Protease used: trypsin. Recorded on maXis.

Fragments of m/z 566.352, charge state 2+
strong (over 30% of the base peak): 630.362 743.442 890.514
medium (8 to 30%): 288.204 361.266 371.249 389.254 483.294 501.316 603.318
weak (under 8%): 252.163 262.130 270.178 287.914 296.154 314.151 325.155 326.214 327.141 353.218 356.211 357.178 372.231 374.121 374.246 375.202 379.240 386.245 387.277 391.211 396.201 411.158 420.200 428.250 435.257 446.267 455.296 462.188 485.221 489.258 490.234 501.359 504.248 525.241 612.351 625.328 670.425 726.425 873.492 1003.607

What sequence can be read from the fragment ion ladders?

Converting the precursor at m/z 566.352 (2+) to neutral mass gives 1130.689 Da.

The y ions, taken from the C-terminus, build up from water plus a proton (19.018):
y2 288.204: +269.186 = possibly L/I + R
y3 387.277: +99.073 = V
y4 501.316: +114.039 = N
y5 630.362: +129.046 = E
y6 743.442: +113.080 = L/I
y7 890.514: +147.072 = F
y8 1003.607: +113.093 = L/I
Subtract the last y ion from the whole peptide (MH+): 128.09 = K

Reading, N- to C-terminus: KLFLENV[269.186 Da] (unresolved stretches are given as masses). I and L are not distinguished.

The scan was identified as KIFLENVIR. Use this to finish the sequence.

269.186 = IR (calculated 269.185)
The peptide's calculated mass is 1130.681 Da.

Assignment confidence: 99%
Explained peaks:
mz,ion
288.204,y2
357.178,int LEN
361.266,a3
371.249,b3-H2O
372.231,y6²⁺
374.246,int IFL
387.277,y3
389.254,b3
501.316,y4
504.248,int FLEN
612.351,y5-H2O
630.362,y5
726.425,y6-NH3
743.442,y6
873.492,y7-NH3
890.514,y7
1003.607,y8